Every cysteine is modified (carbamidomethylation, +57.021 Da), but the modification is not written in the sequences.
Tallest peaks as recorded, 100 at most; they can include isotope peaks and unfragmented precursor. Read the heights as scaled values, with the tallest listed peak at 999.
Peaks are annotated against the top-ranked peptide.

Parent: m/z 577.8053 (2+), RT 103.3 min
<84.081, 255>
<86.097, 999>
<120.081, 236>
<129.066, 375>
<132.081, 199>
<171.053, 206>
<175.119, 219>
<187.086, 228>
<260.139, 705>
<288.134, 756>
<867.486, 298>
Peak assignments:
86.097: imm L/I
120.081: imm F
175.119: y1
260.139: a2
288.134: b2
867.486: y7
Sequences that fit:
1. TWLFSTMLR: fairly confident
Error: +0.6 ppm; Share of listed intensity explained: 72%; Bond coverage: 2 of 8; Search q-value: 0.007; Measured neutral mass: 1153.596 Da; Order not shown by the fragments: T1-W2, L3-L8

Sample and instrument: Sample: Microbacterium sp. LEw-1055. Recorded for this sample: strain: Viu22. Proteolysis: trypsin. Data were collected on Q Exactive HF.